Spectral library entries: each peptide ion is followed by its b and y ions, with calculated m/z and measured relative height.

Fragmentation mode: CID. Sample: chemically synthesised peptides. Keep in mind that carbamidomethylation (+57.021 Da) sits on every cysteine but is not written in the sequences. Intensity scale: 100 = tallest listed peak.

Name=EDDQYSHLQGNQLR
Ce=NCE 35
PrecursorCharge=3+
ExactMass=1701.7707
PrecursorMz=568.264
(175.119 3) = y1;
(208.634 1) = y3^2;
(245.077 2) = b2;
(265.656 2) = y4^2;
(288.203 7) = y2;
(294.167 7) = y5^2;
(358.196 4) = y6^2;
(360.104 2) = b3;
(414.738 7) = y7^2;
(416.262 6) = y3;
(438.162 1) = b7^2;
(483.267 36) = y8^2;
(488.162 2) = b4;
(494.704 12) = b8^2;
(530.305 9) = y4;
(558.733 8) = b9^2;
(587.244 73) = b10^2;
(587.326 73) = y5;
(608.315 100) = y10^2;
(644.265 1) = b11^2;
(651.226 2) = b5;
(672.344 12) = y11^2;
(708.295 1) = b12^2;
(715.385 7) = y6;
(729.858 26) = y12^2;
(738.258 1) = b6;
(764.837 1) = b13^2;
(787.371 2) = y13^2;
(828.469 2) = y7;
(875.317 1) = b7;
(965.528 1) = y8;
(988.401 1) = b8;
(1116.459 1) = b9;
(1173.481 1) = b10

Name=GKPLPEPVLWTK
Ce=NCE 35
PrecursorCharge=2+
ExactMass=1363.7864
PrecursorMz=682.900
(248.160 2) = y2;
(283.176 1) = b3;
(360.208 1) = b7^2;
(372.226 1) = y6^2;
(396.261 7) = b4;
(434.240 2) = y3;
(485.274 35) = y8^2;
(493.313 1) = b5;
(541.816 2) = y9^2;
(547.324 2) = y4;
(590.342 63) = y10^2;
(609.848 1) = b11^2;
(622.356 3) = b6;
(646.392 1) = y5;
(654.390 1) = y11^2;
(719.409 1) = b7;
(743.445 11) = y6;
(818.477 2) = b8;
(872.488 1) = y7;
(931.561 3) = b9;
(969.540 100) = y8;
(1082.625 4) = y9;
(1117.641 5) = b10;
(1179.677 47) = y10;
(1218.688 2) = b11

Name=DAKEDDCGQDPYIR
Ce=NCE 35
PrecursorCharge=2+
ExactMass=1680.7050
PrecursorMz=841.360
(288.203 1) = y2;
(315.166 1) = b3;
(444.209 4) = b4;
(451.266 1) = y3;
(510.190 1) = b9^2;
(548.319 100) = y4;
(559.236 7) = b5;
(562.245 1) = y9^2;
(663.346 6) = y5;
(674.263 22) = b6;
(684.280 1) = y11^2;
(748.328 13) = y12^2;
(754.304 1) = b13^2;
(783.846 29) = y13^2;
(791.405 2) = y6;
(834.293 1) = b7;
(848.426 3) = y7;
(891.315 1) = b8;
(1008.457 30) = y8;
(1019.373 9) = b9;
(1123.484 9) = y9;
(1134.400 73) = b10;
(1231.453 1) = b11;
(1238.511 11) = y10;
(1367.553 11) = y11;
(1394.516 1) = b12;
(1495.648 1) = y12;
(1507.601 4) = b13

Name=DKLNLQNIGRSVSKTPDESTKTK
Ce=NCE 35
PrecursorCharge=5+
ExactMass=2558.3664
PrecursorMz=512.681
(147.113 1) = y1;
(179.110 1) = b3^2;
(188.783 1) = y5^3;
(231.797 1) = y6^3;
(236.132 1) = b4^2;
(239.155 1) = y4^2;
(244.129 3) = b2;
(248.160 1) = y2;
(270.140 2) = y7^3;
(282.671 4) = y5^2;
(292.674 5) = b5^2;
(302.491 2) = y8^3;
(336.173 4) = y9^3;
(347.193 7) = y6^2;
(356.703 10) = b6^2;
(357.213 6) = b3;
(376.255 1) = y3;
(378.872 1) = y10^3;
(404.706 1) = y7^2;
(413.725 5) = b7^2;
(413.898 5) = b11^3;
(446.921 1) = b12^3;
(453.232 15) = y8^2;
(470.267 5) = b8^2;
(471.256 21) = b4;
(477.303 2) = y4;
(498.777 5) = b9^2;
(503.756 6) = y9^2;
(518.630 2) = b14^3;
(521.949 2) = y14^3;
(552.313 4) = b15^3;
(564.335 4) = y5;
(576.828 1) = b10^2;
(578.651 43) = y16^3;
(584.340 17) = b5;
(584.664 17) = b16^3;
(611.320 63) = y11^2;
(616.666 100) = y17^3;
(620.344 4) = b11^2;
(623.006 25) = b17^3;
(659.352 15) = y18^3;
(666.020 9) = b18^3;
(669.878 1) = b12^2;
(693.378 3) = y6;
(697.046 6) = y19^3;
(704.370 2) = y13^2;
(712.399 4) = b6;
(713.394 3) = b13^2;
(728.713 1) = b20^3;
(735.061 2) = y20^3;
(771.412 1) = b21^3;
(772.755 1) = y21^3;
(777.442 5) = b14^2;
(782.420 1) = y14^2;
(805.094 1) = b22^3;
(808.405 1) = y7;
(815.454 1) = y22^3;
(826.442 6) = b7;
(867.473 1) = y16^2;
(876.492 1) = b16^2;
(905.457 3) = y8;
(924.495 1) = y17^2;
(934.005 1) = b17^2;
(939.526 1) = b8;
(988.524 1) = y18^2;
(996.547 1) = b9;
(998.527 1) = b18^2;
(1006.505 1) = y9;
(1045.066 1) = y19^2;
(1102.088 1) = y20^2;
(1134.600 1) = y10;
(1158.630 1) = y21^2;
(1207.138 1) = b22^2;
(1221.632 1) = y11;
(1222.677 1) = y22^2

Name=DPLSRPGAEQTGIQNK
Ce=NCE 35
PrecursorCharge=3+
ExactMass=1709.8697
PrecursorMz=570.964
(195.111 1) = y3^2;
(213.087 6) = b2;
(251.653 1) = y4^2;
(261.156 3) = y2;
(280.164 1) = y5^2;
(285.156 1) = b5^2;
(326.171 10) = b3;
(330.687 3) = y6^2;
(333.682 1) = b6^2;
(362.193 1) = b7^2;
(389.214 3) = y3;
(397.711 2) = b8^2;
(413.203 5) = b4;
(459.238 2) = y8^2;
(462.233 10) = b9^2;
(494.757 9) = y9^2;
(502.298 6) = y4;
(523.267 2) = y10^2;
(526.262 11) = b10^2;
(559.320 65) = y5;
(576.786 1) = b11^2;
(605.297 4) = b12^2;
(649.844 19) = y12^2;
(660.367 17) = y6;
(661.839 7) = b13^2;
(666.357 1) = b6;
(693.360 100) = y13^2;
(723.378 2) = b7;
(749.902 72) = y14^2;
(782.889 3) = b15^2;
(788.426 6) = y7;
(794.416 3) = b8;
(798.429 3) = y15^2;
(917.469 1) = y8;
(923.458 5) = b9;
(988.506 1) = y9;
(1045.527 1) = y10;
(1051.517 2) = b10;
(1142.580 1) = y11;
(1152.564 1) = b11;
(1209.586 1) = b12;
(1322.670 1) = b13